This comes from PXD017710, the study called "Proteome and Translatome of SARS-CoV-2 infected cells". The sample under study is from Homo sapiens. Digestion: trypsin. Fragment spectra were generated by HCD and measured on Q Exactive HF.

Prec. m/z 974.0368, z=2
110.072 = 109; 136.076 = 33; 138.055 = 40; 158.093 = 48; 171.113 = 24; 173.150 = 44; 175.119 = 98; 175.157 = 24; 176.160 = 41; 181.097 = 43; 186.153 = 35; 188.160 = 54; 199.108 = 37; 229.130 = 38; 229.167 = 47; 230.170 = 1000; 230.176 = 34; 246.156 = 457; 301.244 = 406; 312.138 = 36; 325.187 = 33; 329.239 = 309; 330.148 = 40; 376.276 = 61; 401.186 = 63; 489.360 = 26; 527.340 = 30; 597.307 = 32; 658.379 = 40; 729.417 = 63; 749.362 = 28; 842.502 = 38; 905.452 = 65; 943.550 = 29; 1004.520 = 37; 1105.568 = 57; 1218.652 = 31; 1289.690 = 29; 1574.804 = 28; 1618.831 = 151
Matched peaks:
230.170	intact tag
246.156	y2+
301.244	a1+
329.239	b1+
1618.831	y16+
175.119	y1+
905.452	y9+
401.186	int. PTMA
729.417	b5+
1105.568	y11+
158.093	y1-NH3+
181.097	int. PT-H2O
658.379	b4+
330.148	int. PTM
842.502	b6+
229.130	y2-NH3+
1004.520	y10+
199.108	int. PT
312.138	int. PTM-H2O
1218.652	y12+
527.340	b3+
943.550	b7+
1289.690	y13+
749.362	y7+
171.113	int. PT-CO
Likeliest peptide: [TMT6plex]-VPTMALTVGVGTVMDAR, confident
Mods: a TMT 6/10/11-plex tag on the N-terminus | Formula: C81[13C]4H148N21[15N]O25S2 | Monoisotopic mass: 1946.0532 Da | Precursor mass error: +3.0 ppm | Measured neutral mass: 1946.059 Da | Residues whose order the peaks leave open: P2-T3, G9-V10, G11-D15